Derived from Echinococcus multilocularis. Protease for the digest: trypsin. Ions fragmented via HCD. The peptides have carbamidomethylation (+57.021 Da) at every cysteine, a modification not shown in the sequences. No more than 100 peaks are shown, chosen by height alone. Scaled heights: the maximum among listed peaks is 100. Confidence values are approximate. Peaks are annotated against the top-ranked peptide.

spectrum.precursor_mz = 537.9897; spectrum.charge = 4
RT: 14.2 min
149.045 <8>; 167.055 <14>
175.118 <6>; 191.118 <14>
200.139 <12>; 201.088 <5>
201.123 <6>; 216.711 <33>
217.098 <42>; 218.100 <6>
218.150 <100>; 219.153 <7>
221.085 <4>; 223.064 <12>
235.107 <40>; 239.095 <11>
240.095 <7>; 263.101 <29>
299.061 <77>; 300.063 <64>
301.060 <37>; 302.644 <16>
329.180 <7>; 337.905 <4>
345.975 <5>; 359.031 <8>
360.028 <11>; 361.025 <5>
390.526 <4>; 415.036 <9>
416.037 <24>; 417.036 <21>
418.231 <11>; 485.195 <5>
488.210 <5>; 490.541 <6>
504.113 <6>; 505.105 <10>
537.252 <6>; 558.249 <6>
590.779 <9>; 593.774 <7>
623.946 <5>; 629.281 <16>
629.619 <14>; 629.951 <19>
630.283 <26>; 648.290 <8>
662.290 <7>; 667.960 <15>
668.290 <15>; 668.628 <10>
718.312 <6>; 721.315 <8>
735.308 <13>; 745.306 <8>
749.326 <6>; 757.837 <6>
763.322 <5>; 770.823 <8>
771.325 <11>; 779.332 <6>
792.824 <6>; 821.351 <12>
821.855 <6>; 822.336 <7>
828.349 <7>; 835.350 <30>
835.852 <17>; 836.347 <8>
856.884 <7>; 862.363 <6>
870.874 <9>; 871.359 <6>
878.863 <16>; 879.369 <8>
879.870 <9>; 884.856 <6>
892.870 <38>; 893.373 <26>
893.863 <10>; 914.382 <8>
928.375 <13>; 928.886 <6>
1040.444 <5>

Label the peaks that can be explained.
218.15 = y2, 418.23 = y4, 822.34 = y7, 558.25 = y9^2+, 593.77 = y10^2+, 629.28 = y11^2+, 757.84 = y13^2+, 667.96 = y17^3+, 263.10 = b2, 763.32 = b6, 200.14 = y2-18, 201.12 = y2-17, 329.18 = y3-18, 749.33 = y13-17^2+, 792.82 = b13-18^2+, 892.87 = b15-18^2+, 235.11 = a2, 488.21 = int(DSER), 219.15 = y2 M+1, 668.29 = y17^3+ M+1, 668.63 = y17^3+ M+2, 893.37 = b15-18^2+ M+1

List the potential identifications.
FDSERQEAAHRDCEAEAK
Confidence: secure, 99%
Other candidates: nothing close

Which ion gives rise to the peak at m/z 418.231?
Assignment for m/z 418.231: y4, i.e. the last 4 residues (AEAK), charge 1+.